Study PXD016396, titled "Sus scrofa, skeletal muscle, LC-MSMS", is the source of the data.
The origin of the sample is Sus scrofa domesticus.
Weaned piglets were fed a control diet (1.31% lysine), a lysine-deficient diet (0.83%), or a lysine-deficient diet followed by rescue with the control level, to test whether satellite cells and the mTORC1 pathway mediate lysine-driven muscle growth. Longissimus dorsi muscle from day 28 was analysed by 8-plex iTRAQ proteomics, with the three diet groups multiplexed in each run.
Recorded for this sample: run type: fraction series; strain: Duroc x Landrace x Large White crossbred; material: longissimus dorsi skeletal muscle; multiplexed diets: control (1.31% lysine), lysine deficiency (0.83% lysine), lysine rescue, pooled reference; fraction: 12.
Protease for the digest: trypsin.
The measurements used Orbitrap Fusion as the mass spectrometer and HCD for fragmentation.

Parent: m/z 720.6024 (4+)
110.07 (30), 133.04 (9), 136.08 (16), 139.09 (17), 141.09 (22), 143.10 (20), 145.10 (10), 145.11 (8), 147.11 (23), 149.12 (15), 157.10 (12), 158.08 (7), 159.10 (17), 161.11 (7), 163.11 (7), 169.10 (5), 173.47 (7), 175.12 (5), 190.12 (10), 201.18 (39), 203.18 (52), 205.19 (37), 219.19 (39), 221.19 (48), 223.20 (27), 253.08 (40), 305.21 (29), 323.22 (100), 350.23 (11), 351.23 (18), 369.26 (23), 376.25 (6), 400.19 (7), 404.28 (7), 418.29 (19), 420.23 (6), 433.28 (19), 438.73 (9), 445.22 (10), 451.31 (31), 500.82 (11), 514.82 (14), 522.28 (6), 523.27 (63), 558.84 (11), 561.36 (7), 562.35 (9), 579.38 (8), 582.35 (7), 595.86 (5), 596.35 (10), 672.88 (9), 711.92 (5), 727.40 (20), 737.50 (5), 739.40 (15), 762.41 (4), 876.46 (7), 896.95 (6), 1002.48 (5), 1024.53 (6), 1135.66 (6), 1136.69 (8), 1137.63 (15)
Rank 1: (itraq8)-K(itraq8)QYYFDC(cam)TC(cam)EHC(cam)QK(itraq8) (0.99)
Theoretical neutral mass: 2878.3969 Da
Share of listed intensity explained: 22%
Backbone bonds with an ion: 9 of 13
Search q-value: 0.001
Observed mass: 2878.380 Da
Marked peaks:
ion	m/z
imm H	110.07
imm C(cam)	133.04
imm Y	136.08
b1++	369.26
b2++	433.28
y4++	438.73
y1	451.31
b3++	514.82
y2-H2O	561.36
y2-NH3	562.35
y2	579.38
b4++	596.35
b6++	727.40
b1	737.50
y3	739.40
y4	876.46
b10++	1002.48